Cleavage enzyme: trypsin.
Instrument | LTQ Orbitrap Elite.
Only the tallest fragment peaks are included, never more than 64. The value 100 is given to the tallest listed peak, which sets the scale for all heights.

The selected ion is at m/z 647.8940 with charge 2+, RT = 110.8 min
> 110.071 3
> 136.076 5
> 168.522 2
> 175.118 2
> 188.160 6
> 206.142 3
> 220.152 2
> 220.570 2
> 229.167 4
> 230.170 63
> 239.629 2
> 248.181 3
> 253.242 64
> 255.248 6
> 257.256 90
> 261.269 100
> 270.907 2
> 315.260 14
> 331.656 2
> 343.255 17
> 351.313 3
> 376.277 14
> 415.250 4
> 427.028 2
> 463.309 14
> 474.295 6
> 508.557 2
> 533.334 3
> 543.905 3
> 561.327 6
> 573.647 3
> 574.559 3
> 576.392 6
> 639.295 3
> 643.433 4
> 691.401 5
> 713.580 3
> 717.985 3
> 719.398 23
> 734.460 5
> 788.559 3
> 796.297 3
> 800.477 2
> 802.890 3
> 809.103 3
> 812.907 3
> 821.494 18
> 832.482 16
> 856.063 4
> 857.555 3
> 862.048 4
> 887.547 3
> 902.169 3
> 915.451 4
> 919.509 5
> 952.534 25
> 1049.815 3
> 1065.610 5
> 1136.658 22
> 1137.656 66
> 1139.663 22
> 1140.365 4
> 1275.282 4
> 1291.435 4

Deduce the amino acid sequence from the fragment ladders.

For precursor m/z 647.8940 and charge 2+: neutral mass 1293.773 Da.

The y-ion series, read from the C-terminus, with a start of 19.018 (water plus a proton):
y1 376.277: +357.259 = K(+229.16)
y2 463.309: +87.032 = S
y3 576.392: +113.083 = L/I
y5 734.460: +158.068 = a gap consistent with A + S, or G + T
y6 821.494: +87.034 = S
y7 952.534: +131.040 = M
Going from the last y ion to the whole peptide (MH+): 342.25 = L/I with the terminal +229.16

The b series is read from the N-terminus and starts from a proton (1.007):
b1 343.255: +342.248 = L/I with the terminal +229.16
b2 474.295: +131.040 = M
b3 561.327: +87.032 = S
b5 719.398: +158.071 = a gap consistent with A + S, or G + T
b6 832.482: +113.084 = L/I
b7 919.509: +87.027 = S
Beyond the last b ion, up to the whole peptide (MH+, less water): 357.26 = K(+229.16)

So far the sequence reads [TMT6plex]-LMS<gap 158.071>LSK[TMT6plex], with masses in place of the unread parts. L stands for leucine or isoleucine, which have the same mass.

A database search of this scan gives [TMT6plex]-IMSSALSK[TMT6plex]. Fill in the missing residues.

SA accounts for the 158.071 gap (calc. 158.069).
The peptide's calculated mass is 1293.773 Da.

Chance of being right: 99%
Fragment assignments: tag ion at 230.17 | y7 at 952.53 | b5 at 719.40 | y6 at 821.49 | b1 at 343.26 | b6 at 832.48 | y2 at 463.31 | y1 at 376.28 | a1 at 315.26 | y3 at 576.39 | b2 at 474.30 | b3 at 561.33 | b7 at 919.51 | y5 at 734.46 | a5 at 691.40 | a3 at 533.33